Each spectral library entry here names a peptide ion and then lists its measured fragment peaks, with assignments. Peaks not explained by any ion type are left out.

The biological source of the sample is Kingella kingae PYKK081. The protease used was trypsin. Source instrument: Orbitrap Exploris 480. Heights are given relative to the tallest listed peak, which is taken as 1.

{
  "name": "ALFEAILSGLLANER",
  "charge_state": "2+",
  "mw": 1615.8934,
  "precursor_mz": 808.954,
  "msms": [[120.08, 0.252, "immonium F"], [157.13, 0.098, "a2"], [175.12, 0.089, "y1"], [185.13, 0.177, "b2"], [277.12, 0.186, "internal FE"], [332.20, 0.086, "b3"], [348.16, 0.258, "internal FEA"], [418.21, 0.080, "y3"], [461.24, 0.105, "b4"], [489.24, 0.181, "y4"], [532.28, 0.207, "b5"], [602.33, 0.135, "y5"], [645.37, 0.125, "b6"], [772.44, 0.428, "y7"], [859.47, 0.814, "y8"], [972.55, 1.000, "y9"], [1085.64, 0.406, "y10"], [1156.67, 0.235, "y11"], [1285.71, 0.159, "y12"]]
}
Assignment confidence: 0.99

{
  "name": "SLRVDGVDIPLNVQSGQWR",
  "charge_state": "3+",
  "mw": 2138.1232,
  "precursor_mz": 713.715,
  "msms": [[159.09, 0.051, "immonium W"], [175.12, 0.033, "y1"], [183.15, 0.125, "internal IP-28"], [201.12, 0.016, "b2"], [211.14, 0.069, "internal IP"], [228.13, 0.025, "internal LN"], [325.19, 0.147, "internal PLN"], [361.20, 0.035, "y2"], [424.26, 0.031, "internal PLNV"], [546.28, 0.059, "y4"], [571.32, 0.053, "b5"], [584.30, 0.051, "y10-17(2+)"], [633.31, 0.195, "y5"], [744.34, 0.025, "y6-17"], [761.37, 0.344, "y6"], [842.44, 1.000, "b8"], [860.44, 0.155, "y7"], [955.52, 0.466, "b9"], [974.48, 0.338, "y8"], [1087.57, 0.066, "y9"], [1167.59, 0.063, "y10-17"], [1184.62, 0.281, "y10"], [1279.70, 0.054, "b12"]]
}
Assignment confidence: 0.99

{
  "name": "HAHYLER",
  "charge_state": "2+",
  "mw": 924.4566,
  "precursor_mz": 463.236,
  "msms": [[136.08, 0.051, "immonium Y"], [158.09, 0.056, "y1-17"], [175.12, 0.311, "y1"], [181.11, 0.406, "a2"], [209.10, 0.583, "b2"], [273.14, 0.034, "internal HY-28"], [301.13, 0.072, "internal HY"], [328.15, 0.161, "b3-18"], [394.71, 0.041, "y6(2+)"], [417.25, 0.081, "y3"], [580.31, 0.369, "y4"], [717.37, 1.000, "y5"], [788.41, 0.478, "y6"]]
}
Assignment confidence: 0.99